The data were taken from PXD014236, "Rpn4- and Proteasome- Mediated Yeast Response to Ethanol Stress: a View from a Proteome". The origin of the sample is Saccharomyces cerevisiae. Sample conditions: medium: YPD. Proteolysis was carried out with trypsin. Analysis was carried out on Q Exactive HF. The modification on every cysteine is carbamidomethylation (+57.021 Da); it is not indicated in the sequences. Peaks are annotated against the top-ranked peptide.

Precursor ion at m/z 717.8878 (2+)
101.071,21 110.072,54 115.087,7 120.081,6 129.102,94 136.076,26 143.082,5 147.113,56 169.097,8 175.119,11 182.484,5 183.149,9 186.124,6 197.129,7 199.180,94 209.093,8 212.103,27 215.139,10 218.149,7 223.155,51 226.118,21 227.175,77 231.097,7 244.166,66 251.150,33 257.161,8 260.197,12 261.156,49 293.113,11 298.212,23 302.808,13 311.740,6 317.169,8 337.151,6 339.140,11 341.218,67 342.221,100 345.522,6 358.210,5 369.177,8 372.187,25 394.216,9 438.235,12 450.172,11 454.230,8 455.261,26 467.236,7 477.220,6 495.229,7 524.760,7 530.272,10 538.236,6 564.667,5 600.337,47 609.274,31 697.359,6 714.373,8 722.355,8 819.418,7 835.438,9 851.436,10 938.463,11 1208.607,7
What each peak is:
imm(Q): 101.07
imm(H): 110.07
y1-H2O+: 129.10
y1+: 147.11
a2+: 199.18
b2+: 227.18
y2+: 261.16
b3+: 298.21
internal SHN: 339.14
y3-H2O+: 372.19
internal NPIE: 454.23
y9-H2O++: 524.76
y5+: 600.34
y6-NH3+: 697.36
y6+: 714.37
b8+: 835.44
y7+: 851.44
y8+: 938.46
y11+: 1208.61
First choice: ILAAQSHNPIENK 99%
Chemical formula: C62H103N19O20
Calculated monoisotopic mass: 1433.7627 Da
Bond coverage: 8 of 12
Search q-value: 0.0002
Species: Saccharomyces cerevisiae
Residues whose order the peaks leave open: A4-Q5, P9-E11